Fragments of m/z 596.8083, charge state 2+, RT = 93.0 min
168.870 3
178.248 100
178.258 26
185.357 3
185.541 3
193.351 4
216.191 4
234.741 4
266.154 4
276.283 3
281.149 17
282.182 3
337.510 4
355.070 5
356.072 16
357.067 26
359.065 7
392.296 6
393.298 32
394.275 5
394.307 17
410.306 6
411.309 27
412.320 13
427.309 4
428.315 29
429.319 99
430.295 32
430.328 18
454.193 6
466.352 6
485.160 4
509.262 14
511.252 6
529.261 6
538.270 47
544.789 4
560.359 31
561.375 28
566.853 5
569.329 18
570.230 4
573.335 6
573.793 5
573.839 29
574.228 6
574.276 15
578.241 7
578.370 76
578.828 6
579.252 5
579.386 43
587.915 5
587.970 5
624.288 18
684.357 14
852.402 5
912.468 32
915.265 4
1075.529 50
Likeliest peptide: NLIDLDDLYV (0.99)
Modifications: none
Elemental formula: C54H85N11O19
Explained intensity: 16%
Backbone bonds with an ion: 5 of 9
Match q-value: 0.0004
Source protein: THO complex subunit 2 (THOC2, Q8NI27)
Protein positions: 277-286
Protein's organism: Homo sapiens
Measured neutral mass: 1191.602 Da
Ion assignments: y2 +YV = 281.15 | y4 +DL = 509.26 | y5 +D = 624.29 | y7 +DL = 852.40 | b5 = 569.33 | b6 +D = 684.36 | b8 +DL = 912.47 | b9 +Y = 1075.53

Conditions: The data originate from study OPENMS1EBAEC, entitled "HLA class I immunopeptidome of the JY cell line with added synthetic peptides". Organism: Homo sapiens. Experimental condition: strain: JY cell line. These peptides were analyzed without prior protease digestion. Fragmentation mode: CID.